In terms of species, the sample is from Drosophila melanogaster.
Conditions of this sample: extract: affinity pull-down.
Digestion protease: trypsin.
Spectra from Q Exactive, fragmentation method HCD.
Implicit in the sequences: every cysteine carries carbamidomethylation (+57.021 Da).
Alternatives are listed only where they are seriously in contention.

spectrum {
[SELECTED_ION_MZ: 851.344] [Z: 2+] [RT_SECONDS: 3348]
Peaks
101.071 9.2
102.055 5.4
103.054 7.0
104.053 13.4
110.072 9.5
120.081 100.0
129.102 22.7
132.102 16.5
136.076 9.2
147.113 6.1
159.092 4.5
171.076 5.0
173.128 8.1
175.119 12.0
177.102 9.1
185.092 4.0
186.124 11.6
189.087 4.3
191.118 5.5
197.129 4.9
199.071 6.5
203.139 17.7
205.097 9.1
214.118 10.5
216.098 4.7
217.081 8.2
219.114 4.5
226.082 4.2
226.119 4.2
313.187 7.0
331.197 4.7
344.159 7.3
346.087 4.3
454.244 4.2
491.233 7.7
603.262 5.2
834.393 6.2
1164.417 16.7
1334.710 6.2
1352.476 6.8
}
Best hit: KEESESEDDDMGFAL
Conf.: 90%
Modified residues: none
Chemical formula: C69H104N16O32S
Monoisotopic mass: 1700.6723 Da
Matched intensity: 56%
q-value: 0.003
Termini: one end was not made by the enzyme
Order not fixed by the main ion series: K1-E5, S6-D10, M11-G12
Identified fragments: 120.08 immonium F; 203.14 y(2); 1164.42 b(10); 132.10 y(1); 104.05 immonium M; 205.10 int. GF; 177.10 int. GF-CO; 217.08 int. ES; 1352.48 b(12); 199.07 int. ES-H2O; 191.12 int. FA-CO; 102.06 immonium E; 603.26 b(5); 219.11 int. FA; 346.09 int. DDD; 189.09 int. ES-CO